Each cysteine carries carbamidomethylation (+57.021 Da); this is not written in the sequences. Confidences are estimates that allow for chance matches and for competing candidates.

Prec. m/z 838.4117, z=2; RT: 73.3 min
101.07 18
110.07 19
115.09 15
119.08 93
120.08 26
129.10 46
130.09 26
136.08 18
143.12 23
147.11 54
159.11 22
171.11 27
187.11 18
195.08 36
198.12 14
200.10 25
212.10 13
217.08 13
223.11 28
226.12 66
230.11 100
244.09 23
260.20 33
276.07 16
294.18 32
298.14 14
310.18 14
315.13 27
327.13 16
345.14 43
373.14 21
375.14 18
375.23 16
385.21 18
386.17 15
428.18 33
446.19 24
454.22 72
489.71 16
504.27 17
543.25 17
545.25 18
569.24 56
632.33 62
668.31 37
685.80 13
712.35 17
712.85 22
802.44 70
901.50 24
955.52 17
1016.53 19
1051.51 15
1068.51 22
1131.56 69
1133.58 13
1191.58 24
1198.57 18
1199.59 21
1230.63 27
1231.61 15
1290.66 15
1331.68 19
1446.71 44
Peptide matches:
#1 TQDTVDDVGIGAEDIK, 99%
Formula: C69H114N18O30
Monoisotopic mass: 1674.7948 Da
Error: +8.4 ppm
Cleavages seen: 12 of 15
From protein: Asr2p (ASR2, A0A1D8PTU7)
Location: 73-88
Neutral mass: 1674.809 Da
Fragment matches: b2 230.11, y8 802.44, y11 1131.56, y6 632.33, y1 147.11, y1-H2O 129.10, y14 1446.71, b3 345.14, y2 260.20, b4-H2O 428.18, y12 1230.63, y1-NH3 130.09, b4 446.19, y9 901.50, int. GAED 373.14, y13 1331.68, y10 1016.53, imm(Q) 101.07, int. DVGI 385.21, y4 504.27, b3-H2O 327.13, y3 375.23, b2-H2O 212.10

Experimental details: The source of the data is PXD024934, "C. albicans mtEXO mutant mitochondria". Source organism: Candida albicans. Recorded for this sample: material: isolated mitochondria; extract: FASP trypsin digest. Protease: trypsin. Fragment spectra were generated by HCD and measured on LTQ Orbitrap Elite.